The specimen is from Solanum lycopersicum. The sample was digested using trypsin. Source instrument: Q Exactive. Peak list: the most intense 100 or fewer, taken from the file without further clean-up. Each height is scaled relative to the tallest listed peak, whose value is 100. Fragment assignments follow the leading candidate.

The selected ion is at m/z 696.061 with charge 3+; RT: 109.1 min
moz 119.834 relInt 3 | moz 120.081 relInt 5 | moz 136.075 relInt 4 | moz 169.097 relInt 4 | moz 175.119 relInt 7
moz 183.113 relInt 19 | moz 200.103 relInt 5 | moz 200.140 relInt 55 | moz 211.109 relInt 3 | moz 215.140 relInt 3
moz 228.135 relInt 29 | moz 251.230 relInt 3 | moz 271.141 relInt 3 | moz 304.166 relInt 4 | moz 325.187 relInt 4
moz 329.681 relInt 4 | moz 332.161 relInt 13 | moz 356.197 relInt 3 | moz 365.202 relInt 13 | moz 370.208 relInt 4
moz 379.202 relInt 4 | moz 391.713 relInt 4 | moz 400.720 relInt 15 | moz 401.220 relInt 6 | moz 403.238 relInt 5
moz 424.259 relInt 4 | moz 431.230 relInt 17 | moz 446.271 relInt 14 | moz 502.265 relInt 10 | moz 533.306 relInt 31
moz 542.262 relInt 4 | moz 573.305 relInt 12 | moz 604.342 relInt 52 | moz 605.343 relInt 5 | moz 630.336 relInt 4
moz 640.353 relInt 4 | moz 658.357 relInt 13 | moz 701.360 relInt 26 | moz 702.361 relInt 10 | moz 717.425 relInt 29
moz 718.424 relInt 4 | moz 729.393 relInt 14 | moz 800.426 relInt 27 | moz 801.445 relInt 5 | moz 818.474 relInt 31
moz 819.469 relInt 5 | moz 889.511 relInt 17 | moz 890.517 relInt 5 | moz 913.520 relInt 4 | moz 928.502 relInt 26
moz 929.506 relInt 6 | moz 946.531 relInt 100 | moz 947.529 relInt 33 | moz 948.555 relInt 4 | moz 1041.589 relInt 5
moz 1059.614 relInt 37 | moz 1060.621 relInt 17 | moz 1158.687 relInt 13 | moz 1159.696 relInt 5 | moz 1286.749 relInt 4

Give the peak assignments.
y1 +R 175.12
y4 +GTL 446.27
y5 +S 533.31
y6 +A 604.34
y7 +L 717.43
y8 +T 818.47
y9 +A 889.51
y10 +G 946.53
y11 +L 1059.61
y12 +V 1158.69
y13 +Q 1286.75
b2 +QV 228.14
b3 +P 325.19
b6 +AYV 658.36
b7 +A 729.39
b8 +A 800.43
y8-NH3 801.45
b2-NH3 211.11
b4-NH3 379.20
b5-NH3 542.26
a2 200.14
int. PA 169.10
int. AQ 200.10
int. TL 215.14
int. AAQ 271.14
int. PAY 332.16
int. VAAQ 370.21
int. VPAY 431.23
int. PAYVA 502.27
int. PAYVAA 573.31
immonium Y 136.08
y6 13C 605.34
y7 13C 718.42
y9 13C 890.52
y10 13C 947.53
y11 13C 1060.62
y12 13C 1159.70

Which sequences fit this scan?
QVPAYVAAQVLGATLASGTLR [0.99]

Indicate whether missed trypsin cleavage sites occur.
Missed sites: 0.

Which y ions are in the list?
y1, y4, y5, y6, y7, y8, y9, y10, y11, y12 and y13.

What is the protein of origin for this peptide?
Uncharacterized protein (LOC101246598, A0A3Q7FD37), residues 120 to 140.